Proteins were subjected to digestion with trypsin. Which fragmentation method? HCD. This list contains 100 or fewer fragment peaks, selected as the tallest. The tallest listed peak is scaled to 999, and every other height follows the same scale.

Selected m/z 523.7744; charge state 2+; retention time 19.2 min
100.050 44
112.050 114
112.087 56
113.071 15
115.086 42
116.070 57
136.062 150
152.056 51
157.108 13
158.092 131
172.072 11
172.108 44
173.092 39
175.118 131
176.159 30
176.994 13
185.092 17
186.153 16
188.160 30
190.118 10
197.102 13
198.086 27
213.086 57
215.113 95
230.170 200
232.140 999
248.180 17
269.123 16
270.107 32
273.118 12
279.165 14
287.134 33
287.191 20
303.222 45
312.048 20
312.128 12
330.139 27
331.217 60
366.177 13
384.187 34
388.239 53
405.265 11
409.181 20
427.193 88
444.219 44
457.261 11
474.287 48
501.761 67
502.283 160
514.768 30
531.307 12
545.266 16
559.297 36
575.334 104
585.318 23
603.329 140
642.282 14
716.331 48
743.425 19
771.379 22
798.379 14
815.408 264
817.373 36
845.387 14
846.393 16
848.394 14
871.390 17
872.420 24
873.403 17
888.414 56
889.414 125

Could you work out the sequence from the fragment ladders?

Precursor m/z 523.7744 at 2+ works out to 1045.534 Da neutral mass.

y ladder as read from the C-terminus, with water plus a proton (19.018) as the base:
y1 175.118: +156.100 = R
y2 232.140: +57.022 = G
y4 444.219: +212.079 = possibly D + P (order not shown)
y5 545.266: +101.047 = T
y7 716.331: +171.065 = possibly G + N (order not shown)
MH+ exceeds the last y ion by 330.21, corresponding to T with the terminal +229.16

Here is the b series, read from the N-terminus and starting from a proton (1.007):
b1 331.217: +330.210 = T with the terminal +229.16
b2 388.239: +57.022 = G
b3 502.283: +114.044 = N
b4 603.329: +101.046 = T
b6 815.408: +212.079 = possibly D + P (order not shown)
Delta (MH+ - H2O - last b): 213.12 = possibly G + R, or N + V (order not shown)

Reading, N- to C-terminus: (+229.16)-TGNT{212.079}GR (unresolved stretches are given as masses).

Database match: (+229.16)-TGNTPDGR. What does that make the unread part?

PD accounts for the 212.079 gap (calc. 212.080).
Total: 1045.536 Da calculated, 1045.534 Da from the precursor.

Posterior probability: 90%
Ion assignments: 175.12 [y1], 232.14 [y2], 444.22 [y4], 545.27 [y5], 716.33 [y7], 331.22 [b1], 388.24 [b2], 502.28 [b3], 603.33 [b4], 815.41 [b6], 157.11 [y1-H2O], 158.09 [y1-NH3], 215.11 [y2-NH3], 330.14 [y3-NH3], 427.19 [y4-NH3], 642.28 [y6-NH3], 585.32 [b4-H2O], 798.38 [b6-NH3], 303.22 [a1], 474.29 [a3], 575.33 [a4], 514.77 [p-H2O 2+], 172.07 [internal-GN], 185.09 [internal-PD-CO], 213.09 [internal-PD], 270.11 [internal-PDG], 273.12 [internal-GNT], 112.09 [immonium R-NH3], 230.17 [whole tag]